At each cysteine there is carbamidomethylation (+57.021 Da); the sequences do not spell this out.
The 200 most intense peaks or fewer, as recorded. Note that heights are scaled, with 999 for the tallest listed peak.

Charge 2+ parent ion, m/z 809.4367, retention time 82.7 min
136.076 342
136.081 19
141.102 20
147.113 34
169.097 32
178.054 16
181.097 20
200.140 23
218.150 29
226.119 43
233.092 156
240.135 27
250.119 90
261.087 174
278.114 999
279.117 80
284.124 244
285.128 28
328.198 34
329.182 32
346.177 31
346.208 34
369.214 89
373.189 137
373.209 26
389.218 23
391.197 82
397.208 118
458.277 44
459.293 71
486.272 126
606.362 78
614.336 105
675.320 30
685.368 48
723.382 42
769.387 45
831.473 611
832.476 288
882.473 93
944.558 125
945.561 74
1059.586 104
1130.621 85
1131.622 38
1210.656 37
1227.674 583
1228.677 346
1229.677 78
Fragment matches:
147.113 y1 +K
218.150 y2 +A
346.208 y3 +Q
459.293 y4 +I
606.362 y5 +F
831.473 y7 +PQ
944.558 y8 +L
1059.586 y9 +D
1130.621 y10 +A
1227.674 y11 +P
614.336 y11^2+
278.114 b2 +YN
391.197 b3 +L
200.140 y2-18
328.198 y3-18
329.182 y3-17
1210.656 y11-17
261.087 b2-17
373.189 b3-18
769.387 b7-18
250.119 a2
141.102 internal PA-28
169.097 internal PA
226.119 internal PQ
284.124 internal PAD
389.218 internal QFI
397.208 internal LPAD
486.272 internal LPQF
685.368 internal PQFIQA
136.076 immonium Y
279.117 b2 isotope
285.128 internal PAD isotope
832.476 y7 isotope
945.561 y8 isotope
1131.622 y10 isotope
1228.677 y11 isotope
1229.677 y11 2nd isotope
Plausible peptides:
  YNLPADLPQFIQAK: 99%
Modified residues: none | Chemical formula: C76H116N18O21 | Calculated monoisotopic mass: 1616.8562 Da | Precursor error: +1.6 ppm | Backbone bonds with an ion: 11 of 13 | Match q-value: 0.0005 | Source protein: Nebulin (Neb, A0A571BF58) | Observed mass: 1616.859 Da | Order taken from the database: Y1-N2, P8-Q9

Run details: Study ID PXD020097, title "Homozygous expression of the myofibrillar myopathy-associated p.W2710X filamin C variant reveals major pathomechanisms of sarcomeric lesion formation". Derived from Mus musculus. Sample conditions: material: soleus muscle fiber sarcoplasm, laser-microdissected; extract: tryptic digest. The protease used was trypsin. The instrument was Q Exactive.